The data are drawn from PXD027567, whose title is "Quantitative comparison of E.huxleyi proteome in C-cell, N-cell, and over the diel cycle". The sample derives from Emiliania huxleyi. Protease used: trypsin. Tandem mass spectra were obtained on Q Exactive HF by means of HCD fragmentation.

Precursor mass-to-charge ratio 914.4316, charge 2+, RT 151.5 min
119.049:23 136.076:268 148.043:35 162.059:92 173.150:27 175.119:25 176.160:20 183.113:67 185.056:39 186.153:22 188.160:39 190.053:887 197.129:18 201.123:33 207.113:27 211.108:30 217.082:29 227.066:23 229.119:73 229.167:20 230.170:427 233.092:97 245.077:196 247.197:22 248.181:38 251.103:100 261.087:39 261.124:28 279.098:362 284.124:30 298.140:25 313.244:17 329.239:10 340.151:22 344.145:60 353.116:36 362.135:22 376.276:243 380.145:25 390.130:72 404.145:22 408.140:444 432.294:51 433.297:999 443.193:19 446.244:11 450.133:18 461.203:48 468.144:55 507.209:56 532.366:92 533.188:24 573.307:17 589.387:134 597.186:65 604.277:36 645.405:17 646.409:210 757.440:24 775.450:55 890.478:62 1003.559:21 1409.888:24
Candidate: (ac)-M(ox)YDEVELDEGGVGK(tmt)
Estimated probability: 0.99
Modified residues: acetylation on the N-terminus, oxidation on M1 and a TMT 6/10/11-plex tag on K14 | Chemical formula: C75[13C]4H123N16[15N]O30S | Calculated mass: 1826.8447 Da | Precursor mass error: +2.2 ppm | Neutral mass: 1826.849 Da
What each peak is: 433.297 (y(2)), 190.053 (b(1)), 408.140 (YDE internal), 230.170 (tag ion), 279.098 (YD internal), 136.076 (imm Y), 376.276 (y(1)), 646.409 (y(5)), 245.077 (DE internal), 589.387 (y(4)), 251.103 (YD-CO internal), 162.059 (a(1)), 532.366 (y(3)), 229.119 (EV internal), 390.130 (YDE-H2O internal), 597.186 (b(4)), 890.478 (y(7)), 344.145 (DEV internal), 507.209 (YDEV internal), 468.144 (b(3)), 775.450 (y(6)), 353.116 (b(2)), 201.123 (EV-CO internal), 211.108 (EV-H2O internal), 217.082 (DE-CO internal), 757.440 (y(6)-H2O), 533.188 (b(4)-CH4SO), 227.066 (DE-H2O internal), 404.145 (b(3)-CH4SO), 1003.559 (y(8)), 450.133 (b(3)-H2O)